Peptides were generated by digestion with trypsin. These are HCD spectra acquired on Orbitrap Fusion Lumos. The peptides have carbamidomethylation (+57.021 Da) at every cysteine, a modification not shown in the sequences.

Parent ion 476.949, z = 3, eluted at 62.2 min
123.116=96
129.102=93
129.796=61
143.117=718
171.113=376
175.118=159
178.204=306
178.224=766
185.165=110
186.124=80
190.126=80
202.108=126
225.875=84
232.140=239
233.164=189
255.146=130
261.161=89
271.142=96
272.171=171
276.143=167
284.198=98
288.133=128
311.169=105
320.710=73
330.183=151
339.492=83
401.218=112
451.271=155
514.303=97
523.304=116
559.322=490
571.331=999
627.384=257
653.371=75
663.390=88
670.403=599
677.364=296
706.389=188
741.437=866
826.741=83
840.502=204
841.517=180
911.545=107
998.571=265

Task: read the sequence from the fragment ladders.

The precursor has m/z 476.949 and charge 3+, which gives a neutral mass of 1427.825 Da.

For the y series, read from the C-terminus and start from water plus a proton (19.018):
y1 175.118: +156.100 = R
y2 272.171: +97.053 = P
y ion 514.303: +242.132 = a gap consistent with E + L/I, or K + N
y ion 571.331: +57.028 = G
y ion 670.403: +99.072 = V
y ion 741.437: +71.034 = A
y ion 840.502: +99.065 = V
y ion 911.545: +71.043 = A
y ion 998.571: +87.026 = S
Subtracting the last y ion from MH+: 430.26 = a stretch of undetermined residues

b fragments, read from the N-terminus, starting with one proton (1.007):
b2 171.113: +170.106 = a gap consistent with A + V, or G + L/I
b3 284.198: +113.085 = L/I

b 284.198 plus y 998.571 differs from the neutral mass plus two protons by 147.07 = F

Together the steps give <gap 170.106>LFSAVAVG<gap 242.132>PR, with each open stretch written as its mass. Each L may be isoleucine.

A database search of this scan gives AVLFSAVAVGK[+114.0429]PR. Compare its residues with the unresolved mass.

Gap 170.106 -> AV (170.106)
Gap 242.132 -> K[+114.0429] (242.138)
Its calculated mass is 1427.825 Da, and the precursor gives 1427.825.

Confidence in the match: very high
Annotated peaks: 143.117 a_2+; 171.113 b_2+; 175.118 y_1+; 233.164 internal LF-CO; 255.146 y_2-NH3+; 261.161 internal LF; 272.171 y_2+; 284.198 b_3+; 514.303 y_3+; 571.331 y_4+; 653.371 y_5-NH3+; 670.403 y_5+; 741.437 y_6+; 840.502 y_7+; 911.545 y_8+; 998.571 y_9+